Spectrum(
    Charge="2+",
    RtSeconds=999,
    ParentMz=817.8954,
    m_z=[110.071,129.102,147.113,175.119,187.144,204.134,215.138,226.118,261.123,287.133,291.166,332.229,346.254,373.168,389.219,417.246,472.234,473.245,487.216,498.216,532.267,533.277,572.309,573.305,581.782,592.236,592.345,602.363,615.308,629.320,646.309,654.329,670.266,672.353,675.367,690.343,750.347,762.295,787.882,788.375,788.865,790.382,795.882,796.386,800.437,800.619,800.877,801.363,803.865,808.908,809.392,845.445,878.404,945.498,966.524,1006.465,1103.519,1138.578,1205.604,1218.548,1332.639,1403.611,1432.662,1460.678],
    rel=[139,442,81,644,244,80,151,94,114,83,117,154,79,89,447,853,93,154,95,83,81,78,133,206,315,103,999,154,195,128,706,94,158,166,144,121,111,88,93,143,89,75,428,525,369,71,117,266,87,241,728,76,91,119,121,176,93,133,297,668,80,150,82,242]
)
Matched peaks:
- 175.12: y1
- 417.25: y3
- 532.27: y4
- 750.35: y6
- 878.40: y7
- 1006.47: y8
- 581.78: y9^2
- 646.31: y10^2
- 215.14: b2
- 629.32: b5
- 1103.52: b9
- 1218.55: b10
- 1460.68: b12
- 287.13: y2-NH3
- 1403.61: y11-NH3
- 187.14: a2
- 809.39: precursor-NH3^2
Ranked matches:
1. TLEERQQMSDLER - almost certain, 99%
Formula: C65H111N21O26S; Theoretical neutral mass: 1633.7730 Da; Share of listed intensity explained: 40%; Cleavages seen: 9 of 12; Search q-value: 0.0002; Organism: Akkermansia muciniphila; Precursor neutral mass: 1633.776 Da

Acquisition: The sample is from Akkermansia muciniphila ATCC BAA-835. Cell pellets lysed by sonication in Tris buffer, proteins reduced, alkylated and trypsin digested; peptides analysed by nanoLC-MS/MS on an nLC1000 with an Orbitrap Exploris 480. Conditions of this sample: strain: MucT (ATCC BAA-835); material: cells; medium: basal medium; treatment: vehicle control; time: 12 h. Enzymatic digestion was performed using trypsin. Spectra were acquired by HCD fragmentation; the instrument was Orbitrap Exploris 480.